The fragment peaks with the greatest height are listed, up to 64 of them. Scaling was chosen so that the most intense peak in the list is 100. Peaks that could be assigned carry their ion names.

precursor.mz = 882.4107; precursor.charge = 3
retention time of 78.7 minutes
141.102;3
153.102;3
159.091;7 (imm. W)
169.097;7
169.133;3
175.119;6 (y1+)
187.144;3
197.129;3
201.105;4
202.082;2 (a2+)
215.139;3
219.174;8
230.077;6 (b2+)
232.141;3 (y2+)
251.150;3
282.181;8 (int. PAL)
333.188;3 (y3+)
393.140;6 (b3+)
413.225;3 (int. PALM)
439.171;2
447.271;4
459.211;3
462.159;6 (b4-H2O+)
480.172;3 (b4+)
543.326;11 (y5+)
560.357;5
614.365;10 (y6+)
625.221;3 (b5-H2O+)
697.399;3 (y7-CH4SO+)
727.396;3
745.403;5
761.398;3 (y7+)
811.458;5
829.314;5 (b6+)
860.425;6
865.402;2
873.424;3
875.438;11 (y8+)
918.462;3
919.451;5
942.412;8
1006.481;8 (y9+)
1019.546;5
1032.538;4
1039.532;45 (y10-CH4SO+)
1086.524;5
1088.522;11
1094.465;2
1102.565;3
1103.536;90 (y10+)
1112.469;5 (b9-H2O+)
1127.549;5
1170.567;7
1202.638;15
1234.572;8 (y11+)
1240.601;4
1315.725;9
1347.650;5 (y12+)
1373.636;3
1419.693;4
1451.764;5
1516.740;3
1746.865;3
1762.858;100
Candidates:
* NDYSYWLSTPALMPMNM(+15.99)APITGR [98%]
Formula: C117H177N29O35S3
Calculated monoisotopic mass: 2644.2124 Da
Precursor error: -0.8 ppm
Explained intensity: 48%
Bond coverage: 15 of 22
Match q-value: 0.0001
Protein: Collagen alpha-3(IV) chain (COL4A3, Q01955)
Location: 1517-1539

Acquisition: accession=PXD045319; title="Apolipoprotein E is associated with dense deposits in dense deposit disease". Biological source: Homo sapiens. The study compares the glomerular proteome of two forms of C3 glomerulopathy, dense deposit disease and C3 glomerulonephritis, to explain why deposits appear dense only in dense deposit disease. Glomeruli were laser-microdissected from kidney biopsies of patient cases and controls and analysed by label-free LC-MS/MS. Conditions of this sample: material: laser-microdissected glomeruli (FFPE kidney biopsy); clinical group: dense deposit disease. The peptides result from digestion with trypsin.